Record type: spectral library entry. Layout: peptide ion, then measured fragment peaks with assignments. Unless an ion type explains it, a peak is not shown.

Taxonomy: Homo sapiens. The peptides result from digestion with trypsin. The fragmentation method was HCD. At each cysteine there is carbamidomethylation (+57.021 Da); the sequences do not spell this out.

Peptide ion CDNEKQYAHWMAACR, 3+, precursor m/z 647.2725
(136.076, 324) [immonium Y]
(159.092, 382) [immonium W]
(175.119, 583) [y1]
(209.101, 45) [int AH]
(240.134, 83) [int EK-H2O]
(244.092, 72) [int NE]
(248.070, 63) [a2]
(258.145, 170) [int EK]
(276.065, 226) [b2]
(296.151, 79) [int HW-CO]
(318.125, 177) [y2-NH3]
(324.146, 49) [int HW]
(388.161, 162) [b6^2]
(390.108, 246) [b3]
(406.187, 65) [y3]
(466.206, 263) [y7^2]
(477.223, 490) [y4]
(519.149, 73) [b4]
(573.740, 59) [b9^2]
(583.258, 48) [y9^2]
(608.264, 999) [y5]
(638.772, 84) [y10-NH3^2]
(666.783, 46) [b10^2]
(711.339, 59) [y11^2]
(766.847, 51) [y12-H2O^2]
(794.342, 977) [y6]
(931.405, 262) [y7]
(1002.441, 80) [y8]
(1009.416, 88) [b8]
(1165.503, 62) [y9]
(1293.562, 72) [y10]
Assignment confidence: 0.99